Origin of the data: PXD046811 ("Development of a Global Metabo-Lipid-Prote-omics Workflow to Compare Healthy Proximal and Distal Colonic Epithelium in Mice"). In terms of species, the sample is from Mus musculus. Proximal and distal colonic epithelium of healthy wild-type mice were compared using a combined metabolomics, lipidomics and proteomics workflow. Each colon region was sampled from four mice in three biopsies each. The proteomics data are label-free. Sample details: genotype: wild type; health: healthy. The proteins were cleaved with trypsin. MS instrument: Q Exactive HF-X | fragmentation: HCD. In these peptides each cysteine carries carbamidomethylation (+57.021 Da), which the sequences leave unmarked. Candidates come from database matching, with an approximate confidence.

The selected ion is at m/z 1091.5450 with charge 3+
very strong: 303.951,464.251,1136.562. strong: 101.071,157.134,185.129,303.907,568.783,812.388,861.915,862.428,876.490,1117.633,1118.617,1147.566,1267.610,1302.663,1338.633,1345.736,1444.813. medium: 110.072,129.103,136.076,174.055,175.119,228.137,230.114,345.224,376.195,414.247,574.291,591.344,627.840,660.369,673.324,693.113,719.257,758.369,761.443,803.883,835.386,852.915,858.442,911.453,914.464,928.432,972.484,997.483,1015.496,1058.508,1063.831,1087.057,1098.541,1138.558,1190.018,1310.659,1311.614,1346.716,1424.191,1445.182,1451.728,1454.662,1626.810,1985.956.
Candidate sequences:
1) VEHTPDGVLW(diox)LDTQVVLAMPYDTPVPGYK, less likely, 35%
Identified fragments: 1136.562 (y10) | 464.251 (y4) | 1267.610 (y11) | 812.388 (b14²⁺) | 861.915 (b15²⁺) | 1338.633 (y12) | 568.783 (y10²⁺) | 101.071 (imm Q) | 660.369 (y6) | 1451.728 (y13) | 129.103 (y1-H2O) | 136.076 (imm Y) | 803.883 (b14-NH3²⁺) | 997.483 (y18²⁺) | 110.072 (imm H) | 835.386 (b8) | 1445.182 (b26-NH3²⁺) | 858.442 (y8-H2O) | 852.915 (b15-H2O²⁺) | 911.453 (b16²⁺)